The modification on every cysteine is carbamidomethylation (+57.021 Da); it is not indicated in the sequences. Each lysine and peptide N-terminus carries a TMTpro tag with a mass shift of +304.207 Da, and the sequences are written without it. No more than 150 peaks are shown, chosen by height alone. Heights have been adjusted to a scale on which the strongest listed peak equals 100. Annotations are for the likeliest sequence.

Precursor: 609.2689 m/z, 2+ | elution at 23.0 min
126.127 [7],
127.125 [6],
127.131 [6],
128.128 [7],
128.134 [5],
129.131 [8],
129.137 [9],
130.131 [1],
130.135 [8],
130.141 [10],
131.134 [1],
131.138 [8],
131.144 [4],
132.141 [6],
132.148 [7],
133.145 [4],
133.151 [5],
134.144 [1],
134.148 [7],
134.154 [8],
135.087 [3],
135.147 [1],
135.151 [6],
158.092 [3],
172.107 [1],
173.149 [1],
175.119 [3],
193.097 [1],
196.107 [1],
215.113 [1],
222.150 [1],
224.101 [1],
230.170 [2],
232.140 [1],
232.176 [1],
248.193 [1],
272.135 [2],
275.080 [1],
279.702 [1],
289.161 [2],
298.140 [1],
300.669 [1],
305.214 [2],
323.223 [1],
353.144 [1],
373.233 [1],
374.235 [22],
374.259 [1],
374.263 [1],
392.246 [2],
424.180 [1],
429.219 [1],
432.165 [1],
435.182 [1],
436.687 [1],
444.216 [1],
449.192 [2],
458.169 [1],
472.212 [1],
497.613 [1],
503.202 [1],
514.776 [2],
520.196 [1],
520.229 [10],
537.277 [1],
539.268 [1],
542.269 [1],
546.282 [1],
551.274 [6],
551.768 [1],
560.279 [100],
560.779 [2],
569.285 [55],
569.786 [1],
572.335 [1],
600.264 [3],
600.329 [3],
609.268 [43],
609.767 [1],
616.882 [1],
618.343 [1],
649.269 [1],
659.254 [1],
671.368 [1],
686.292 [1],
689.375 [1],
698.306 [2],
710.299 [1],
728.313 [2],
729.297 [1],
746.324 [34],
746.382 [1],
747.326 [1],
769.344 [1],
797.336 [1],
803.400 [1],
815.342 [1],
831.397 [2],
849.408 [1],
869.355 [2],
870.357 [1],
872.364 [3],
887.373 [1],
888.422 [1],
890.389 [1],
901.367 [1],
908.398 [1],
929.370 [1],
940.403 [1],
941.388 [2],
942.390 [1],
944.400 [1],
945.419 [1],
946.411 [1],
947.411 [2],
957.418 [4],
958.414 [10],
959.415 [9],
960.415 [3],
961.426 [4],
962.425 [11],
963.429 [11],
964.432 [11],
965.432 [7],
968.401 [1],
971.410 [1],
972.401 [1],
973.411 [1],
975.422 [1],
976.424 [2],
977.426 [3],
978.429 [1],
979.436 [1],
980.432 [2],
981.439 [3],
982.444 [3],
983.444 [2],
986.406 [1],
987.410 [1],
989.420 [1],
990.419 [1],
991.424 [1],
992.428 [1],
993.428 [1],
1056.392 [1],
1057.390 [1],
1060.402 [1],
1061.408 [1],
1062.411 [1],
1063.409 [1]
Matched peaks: 175.119 (y1 +R), 232.140 (y2 +G), 289.161 (y3 +G), 449.192 (y4 +C), 520.229 (y5 +A), 649.269 (y6 +E), 746.324 (y7 +P), 472.212 (b1 +S(+79.97)), 698.306 (b3 +PE), 769.344 (b4 +A), 929.370 (b5 +C), 158.092 (y1-NH3), 215.113 (y2-NH3), 272.135 (y3-NH3), 432.165 (y4-NH3), 503.202 (y5-NH3), 728.313 (y7-H2O), 729.297 (y7-NH3), 600.329 (b3-H3PO4), 671.368 (b4-H3PO4), 831.397 (b5-H3PO4), 888.422 (b6-H3PO4), 444.216 (a1), 560.279 (prec-H3PO4++), 600.264 (prec-H2O++), 609.268 (prec++), 275.080 (CGG internal), 298.140 (PEA internal), 458.169 (PEAC internal), 305.214 (whole tag), 126.127 (reporter ion), 127.125 (reporter ion), 127.131 (reporter ion), 128.128 (reporter ion), 128.134 (reporter ion), 129.131 (reporter ion), 129.137 (reporter ion), 130.131 (reporter ion), 130.135 (reporter ion), 130.141 (reporter ion), 131.134 (reporter ion), 131.138 (reporter ion), 131.144 (reporter ion), 132.141 (reporter ion), 132.148 (reporter ion), 133.145 (reporter ion), 133.151 (reporter ion), 134.144 (reporter ion), 134.148 (reporter ion), 134.154 (reporter ion), 135.147 (reporter ion), 135.151 (reporter ion), 560.779 (prec-H3PO4++ isotope), 609.767 (prec++ isotope), 747.326 (y7 isotope)
Plausible peptides:
1) S(+79.97)PEACGGR - 99%
Molecular formula: C39[13C]7H78N13[15N]2O19PS
Cleavages seen: 7 of 7
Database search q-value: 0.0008
From protein: Protein FAM222A (FAM222A, Q5U5X8)
Location: 312-319
Taxon: Homo sapiens
Neutral mass: 1216.523 Da
Order not shown by the fragments: none

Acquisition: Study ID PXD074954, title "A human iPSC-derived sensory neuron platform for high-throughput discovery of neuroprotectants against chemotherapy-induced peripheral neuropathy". Derived from Homo sapiens. Recorded for this sample: run type: fraction series; extract: Fe-NTA phosphopeptide enrichment; fraction: 18. Enzyme: trypsin. Fragmentation: HCD; instrument: Orbitrap Ascend.